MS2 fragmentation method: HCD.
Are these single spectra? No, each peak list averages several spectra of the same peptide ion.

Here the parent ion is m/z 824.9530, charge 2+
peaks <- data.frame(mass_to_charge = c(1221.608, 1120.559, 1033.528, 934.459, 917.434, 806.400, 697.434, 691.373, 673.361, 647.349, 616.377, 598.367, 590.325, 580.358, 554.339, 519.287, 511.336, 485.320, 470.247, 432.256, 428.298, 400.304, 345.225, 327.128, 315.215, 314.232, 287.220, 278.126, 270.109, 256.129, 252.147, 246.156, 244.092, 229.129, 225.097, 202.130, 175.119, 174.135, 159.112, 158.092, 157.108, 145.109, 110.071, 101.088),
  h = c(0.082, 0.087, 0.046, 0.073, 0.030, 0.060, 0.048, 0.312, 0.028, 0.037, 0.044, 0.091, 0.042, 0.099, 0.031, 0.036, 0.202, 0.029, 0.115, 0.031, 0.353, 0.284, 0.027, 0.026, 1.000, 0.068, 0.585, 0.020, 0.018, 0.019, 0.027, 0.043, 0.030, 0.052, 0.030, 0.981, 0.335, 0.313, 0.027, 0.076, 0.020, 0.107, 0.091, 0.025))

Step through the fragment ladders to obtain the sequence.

The precursor, m/z 824.9530 with charge state 2+, has neutral mass 1647.891 Da.

Start at 19.018 (water plus a proton) and follow the y series from the C-terminus:
y1 175.119: +156.101 = R
y2 246.156: +71.037 = A
y3 345.225: +99.069 = V
y4 432.256: +87.031 = S
y5 519.287: +87.031 = S
y6 590.325: +71.038 = A
y7 691.373: +101.048 = T
y8 806.400: +115.027 = D
y9 934.459: +128.059 = Q
y10 1033.528: +99.069 = V
y11 1120.559: +87.031 = S
y12 1221.608: +101.049 = T
MH+ minus the last y ion: 427.29 = a gap of unknown composition

Take a proton (1.007) as the start and read the b series from the N-terminus:
b1 202.130: +201.123 = G with the terminal +144.10
b2 315.215: +113.085 = L/I
b3 428.298: +113.083 = L/I
b5 616.377: +188.079 = a gap (could be G + M, or S + T, in either order)

Answer: the peptide is [iTRAQ4plex]-GLLTSVQDTASSVAR, with calculated mass 1647.891 Da. These steps cannot tell L from I.

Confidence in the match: 99%
Assigned peaks:
cleaved tag: 145.11
y1-H2O: 157.11
y1-NH3: 158.09
a1: 174.14
y1: 175.12
b1: 202.13
y2-NH3: 229.13
internal QD: 244.09
y2: 246.16
a2: 287.22
b2: 315.22
y3: 345.23
a3: 400.30
b3: 428.30
y4: 432.26
b4-H2O: 511.34
y5: 519.29
y6: 590.33
b5-H2O: 598.37
b5: 616.38
y7-H2O: 673.36
y7: 691.37
b6-H2O: 697.43
y8: 806.40
y9-NH3: 917.43
y9: 934.46
y10: 1033.53
y11: 1120.56
y12: 1221.61